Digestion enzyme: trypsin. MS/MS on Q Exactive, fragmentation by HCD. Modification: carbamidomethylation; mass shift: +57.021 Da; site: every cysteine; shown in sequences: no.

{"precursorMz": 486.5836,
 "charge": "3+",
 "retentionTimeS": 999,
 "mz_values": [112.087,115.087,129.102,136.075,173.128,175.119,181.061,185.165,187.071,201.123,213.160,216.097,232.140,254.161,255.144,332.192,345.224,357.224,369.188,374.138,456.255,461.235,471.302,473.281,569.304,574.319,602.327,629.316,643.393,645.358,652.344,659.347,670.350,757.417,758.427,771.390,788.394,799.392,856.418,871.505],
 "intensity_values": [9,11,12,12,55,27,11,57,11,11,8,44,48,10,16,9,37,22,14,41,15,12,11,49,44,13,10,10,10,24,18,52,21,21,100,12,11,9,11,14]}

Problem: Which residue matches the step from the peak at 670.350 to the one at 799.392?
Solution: Difference 129.042, in line with glutamate (E) (residue mass 129.043).

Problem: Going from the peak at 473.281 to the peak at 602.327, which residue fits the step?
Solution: Observed difference: 129.046. Matching residue: glutamate (E). Residue mass: 129.043.

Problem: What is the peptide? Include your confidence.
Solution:
  SIRPDTEGEQLGR, 99%

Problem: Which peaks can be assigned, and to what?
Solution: 175.119 [y(1)], 232.140 [y(2)], 345.224 [y(3)], 473.281 [y(4)], 602.327 [y(5)], 659.347 [y(6)], 788.394 [y(7)], 629.316 [y(11)²⁺], 201.123 [b(2)], 357.224 [b(3)], 569.304 [b(5)], 670.350 [b(6)], 799.392 [b(7)], 856.418 [b(8)], 456.255 [y(4)-NH3], 652.344 [b(6)-H2O], 173.128 [a(2)], 187.071 [int. EG], 254.161 [int. RP], 369.188 [int. RPD], 112.087 [R-NH3 immonium]

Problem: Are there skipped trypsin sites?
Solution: No site was missed.

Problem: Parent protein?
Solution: Histidine kinase/HSP90-like ATPase domain-containing protein (BJF96_g10073, A0AA44W839), residues 156 to 168 (shared; other genes: 1).